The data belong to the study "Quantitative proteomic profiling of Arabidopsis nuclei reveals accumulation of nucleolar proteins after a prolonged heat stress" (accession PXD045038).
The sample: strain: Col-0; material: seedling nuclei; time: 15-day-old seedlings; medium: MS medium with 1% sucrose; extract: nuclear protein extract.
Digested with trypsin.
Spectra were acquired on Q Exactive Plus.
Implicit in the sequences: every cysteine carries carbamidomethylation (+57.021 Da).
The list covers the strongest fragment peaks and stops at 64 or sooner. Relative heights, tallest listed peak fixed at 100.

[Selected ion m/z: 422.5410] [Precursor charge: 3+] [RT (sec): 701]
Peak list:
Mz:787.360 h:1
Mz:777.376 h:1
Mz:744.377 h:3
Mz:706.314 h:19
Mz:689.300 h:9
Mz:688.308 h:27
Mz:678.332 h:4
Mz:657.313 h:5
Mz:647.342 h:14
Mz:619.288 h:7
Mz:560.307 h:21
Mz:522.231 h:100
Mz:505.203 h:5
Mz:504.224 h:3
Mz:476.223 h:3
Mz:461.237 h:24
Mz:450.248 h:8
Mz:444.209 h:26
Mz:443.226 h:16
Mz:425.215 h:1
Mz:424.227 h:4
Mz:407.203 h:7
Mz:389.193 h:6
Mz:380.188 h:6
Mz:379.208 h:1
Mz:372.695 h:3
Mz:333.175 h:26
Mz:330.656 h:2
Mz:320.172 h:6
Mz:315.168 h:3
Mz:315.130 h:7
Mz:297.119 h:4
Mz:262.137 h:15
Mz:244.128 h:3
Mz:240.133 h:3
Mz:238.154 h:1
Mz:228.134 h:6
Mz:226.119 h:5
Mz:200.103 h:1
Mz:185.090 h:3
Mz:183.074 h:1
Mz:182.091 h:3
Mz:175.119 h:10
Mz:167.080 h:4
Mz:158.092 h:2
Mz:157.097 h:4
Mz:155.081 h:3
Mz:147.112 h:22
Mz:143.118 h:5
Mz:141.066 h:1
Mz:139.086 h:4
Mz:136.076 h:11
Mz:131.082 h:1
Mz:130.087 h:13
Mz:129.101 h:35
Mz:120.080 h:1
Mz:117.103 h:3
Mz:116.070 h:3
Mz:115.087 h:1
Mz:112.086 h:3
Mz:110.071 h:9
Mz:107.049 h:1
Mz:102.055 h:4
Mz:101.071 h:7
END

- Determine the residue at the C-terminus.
  K, lysine.

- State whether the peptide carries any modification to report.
  None to report.

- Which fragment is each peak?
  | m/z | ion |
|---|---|
| 147.112 | y1 |
| 262.137 | y2 |
| 333.175 | y3 |
| 461.237 | y4 |
| 560.307 | y5 |
| 647.342 | y6 |
| 744.377 | y7 |
| 372.695 | y7^2+ |
| 320.172 | b2 |
| 407.203 | b3 |
| 522.231 | b4 |
| 619.288 | b5 |
| 706.314 | b6 |
| 129.101 | y1-18 |
| 130.087 | y1-17 |
| 244.128 | y2-18 |
| 315.168 | y3-18 |
| 443.226 | y4-18 |
| 444.209 | y4-17 |
| 389.193 | b3-18 |
| 504.224 | b4-18 |
| 505.203 | b4-17 |
| 688.308 | b6-18 |
| 689.300 | b6-17 |
| 787.360 | b7-18 |
| 379.208 | a3 |
| 157.097 | int PS-28 |
| 167.080 | int PS-18 |
| 185.090 | int PS |
| 200.103 | int QA |
| 228.134 | int VQ |
| 315.130 | int QAD |
| 101.071 | Q immonium |
| 112.086 | R-17 immonium |
| 136.076 | Y immonium |

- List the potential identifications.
  RYSDPSVQADK 99%

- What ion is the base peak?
  At m/z 522.231: b4, corresponding to the first 4 residues (RYSD), charge 1+.

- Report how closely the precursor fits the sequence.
  Referenced to the computed m/z of 422.5422, the error is -2.8 ppm.